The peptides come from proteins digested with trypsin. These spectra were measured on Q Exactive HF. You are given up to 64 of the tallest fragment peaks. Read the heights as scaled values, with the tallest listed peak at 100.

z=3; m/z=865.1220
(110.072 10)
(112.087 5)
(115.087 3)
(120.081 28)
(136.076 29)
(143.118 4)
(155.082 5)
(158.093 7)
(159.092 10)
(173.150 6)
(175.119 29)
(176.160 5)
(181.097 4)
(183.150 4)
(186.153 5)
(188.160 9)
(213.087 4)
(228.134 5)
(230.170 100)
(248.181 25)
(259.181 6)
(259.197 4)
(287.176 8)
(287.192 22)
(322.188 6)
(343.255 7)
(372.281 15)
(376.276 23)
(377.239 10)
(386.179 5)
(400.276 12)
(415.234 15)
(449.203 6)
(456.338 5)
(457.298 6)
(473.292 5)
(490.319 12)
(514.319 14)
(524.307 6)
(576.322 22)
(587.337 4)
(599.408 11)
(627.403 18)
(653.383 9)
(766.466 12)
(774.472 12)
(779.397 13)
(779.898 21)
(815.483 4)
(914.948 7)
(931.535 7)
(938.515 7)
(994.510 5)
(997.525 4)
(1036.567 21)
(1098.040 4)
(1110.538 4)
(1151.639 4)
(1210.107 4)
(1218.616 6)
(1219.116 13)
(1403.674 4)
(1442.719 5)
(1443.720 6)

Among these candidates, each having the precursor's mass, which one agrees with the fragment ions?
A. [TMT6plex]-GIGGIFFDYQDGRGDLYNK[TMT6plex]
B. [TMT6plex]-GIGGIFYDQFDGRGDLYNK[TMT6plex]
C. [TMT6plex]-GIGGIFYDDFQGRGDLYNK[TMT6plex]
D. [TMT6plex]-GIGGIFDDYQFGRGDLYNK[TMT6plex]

Answer: A ([TMT6plex]-GIGGIFFDYQDGRGDLYNK[TMT6plex]).

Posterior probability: 99%
Assigned peaks:
376.276,y1
490.319,y2
653.383,y3
766.466,y4
938.515,y6
1151.639,y8
576.322,y8 2+
779.397,y11 2+
287.192,b1
400.276,b2
457.298,b3
514.319,b4
627.403,b5
774.472,b6
1036.567,b8
1442.719,b11
473.292,y2-NH3
259.197,a1
372.281,a2
599.408,a5
228.134,int IGG
386.179,int DGRG
449.203,int GDLY
112.087,Imm-R-NH3
120.081,Imm-F
136.076,Imm-Y
230.170,cleaved tag
779.898,y11 2+ isotope
1443.720,b11 isotope